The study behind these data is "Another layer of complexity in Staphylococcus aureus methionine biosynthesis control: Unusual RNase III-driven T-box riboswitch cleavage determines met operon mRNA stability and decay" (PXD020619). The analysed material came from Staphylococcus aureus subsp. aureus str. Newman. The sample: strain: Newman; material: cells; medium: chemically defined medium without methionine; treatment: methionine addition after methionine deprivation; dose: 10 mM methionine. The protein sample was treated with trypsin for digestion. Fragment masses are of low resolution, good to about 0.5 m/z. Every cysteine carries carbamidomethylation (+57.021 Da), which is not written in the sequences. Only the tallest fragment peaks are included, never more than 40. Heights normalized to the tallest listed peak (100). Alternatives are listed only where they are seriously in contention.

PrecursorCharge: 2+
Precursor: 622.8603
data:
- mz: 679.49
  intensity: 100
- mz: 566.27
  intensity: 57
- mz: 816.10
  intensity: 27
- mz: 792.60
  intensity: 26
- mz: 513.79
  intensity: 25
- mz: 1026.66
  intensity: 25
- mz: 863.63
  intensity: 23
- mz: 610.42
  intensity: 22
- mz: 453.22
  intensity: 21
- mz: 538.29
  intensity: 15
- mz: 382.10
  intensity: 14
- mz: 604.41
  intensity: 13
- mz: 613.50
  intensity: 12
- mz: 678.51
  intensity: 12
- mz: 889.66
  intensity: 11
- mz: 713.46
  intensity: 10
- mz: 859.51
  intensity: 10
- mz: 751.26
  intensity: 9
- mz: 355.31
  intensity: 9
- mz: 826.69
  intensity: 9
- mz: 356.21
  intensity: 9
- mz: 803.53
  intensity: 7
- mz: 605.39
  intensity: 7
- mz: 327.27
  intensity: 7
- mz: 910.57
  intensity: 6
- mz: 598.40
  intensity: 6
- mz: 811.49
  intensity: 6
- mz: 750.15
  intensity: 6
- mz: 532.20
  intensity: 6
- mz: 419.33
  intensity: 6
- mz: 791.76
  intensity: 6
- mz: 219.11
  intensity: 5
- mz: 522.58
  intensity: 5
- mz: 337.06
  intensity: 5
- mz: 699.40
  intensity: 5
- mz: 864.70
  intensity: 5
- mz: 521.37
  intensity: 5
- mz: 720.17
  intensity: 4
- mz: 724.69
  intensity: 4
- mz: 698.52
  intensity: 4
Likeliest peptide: AFYALPLLSNK(+8.01), firm, 99%
Modified residues: a heavy SILAC label on K11; Elemental formula: C54[13C]6H93N11[15N]2O15; Calculated mass: 1243.7056 Da; Matched intensity: 57%; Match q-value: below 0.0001; Protein match: DNA polymerase I (polA, A0A0H3K8Y7); Position in protein: 16-26; Observed mass: 1243.706 Da; Residues whose order the peaks leave open: A1-F2, P6-L8, S9-K11
What each peak is:
| m/z | ion |
|---|---|
| 219.11 | b2 |
| 356.21 | y3 |
| 382.10 | b3 |
| 453.22 | b4 |
| 513.79 | y9^2 |
| 566.27 | b5 |
| 679.49 | y6 |
| 792.60 | y7 |
| 863.63 | y8 |
| 864.70 | y8 13C |
| 889.66 | b8 |
| 1026.66 | y9 |